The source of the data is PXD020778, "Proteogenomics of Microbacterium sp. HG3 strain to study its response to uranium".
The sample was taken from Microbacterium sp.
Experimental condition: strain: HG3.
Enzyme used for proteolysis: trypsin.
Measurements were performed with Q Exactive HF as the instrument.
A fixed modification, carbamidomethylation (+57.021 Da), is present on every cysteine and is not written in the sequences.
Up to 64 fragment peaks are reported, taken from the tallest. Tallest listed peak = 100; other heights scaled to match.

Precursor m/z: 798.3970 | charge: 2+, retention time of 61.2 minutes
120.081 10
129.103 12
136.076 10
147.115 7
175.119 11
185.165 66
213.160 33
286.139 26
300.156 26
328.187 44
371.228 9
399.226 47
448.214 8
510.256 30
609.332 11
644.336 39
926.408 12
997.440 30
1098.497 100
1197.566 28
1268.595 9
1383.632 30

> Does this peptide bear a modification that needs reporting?
Nope.

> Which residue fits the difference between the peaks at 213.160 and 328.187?
With a residue mass of 115.027, aspartate (D) matches the gap of 115.027.

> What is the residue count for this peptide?
Its length is 15 residues.

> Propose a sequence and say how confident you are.
VLDAVTADSDVTFDK, probability 0.99

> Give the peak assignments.
120.081 Imm-F; 129.103 y1-18; 147.115 y1; 185.165 a2; 213.160 b2; 286.139 int. DAV; 300.156 int. LDA; 328.187 b3; 371.228 a4; 399.226 b4; 510.256 y4; 609.332 y5; 926.408 y8; 997.440 y9; 1098.497 y10; 1197.566 y11; 1268.595 y12; 1383.632 y13

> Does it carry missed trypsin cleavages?
No, none.

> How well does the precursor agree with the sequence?
The mass error is +4.3 ppm, as the calculated m/z is 798.3936.

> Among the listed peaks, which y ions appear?
y1, y4, y5, y8, y9, y10, y11, y12 and y13.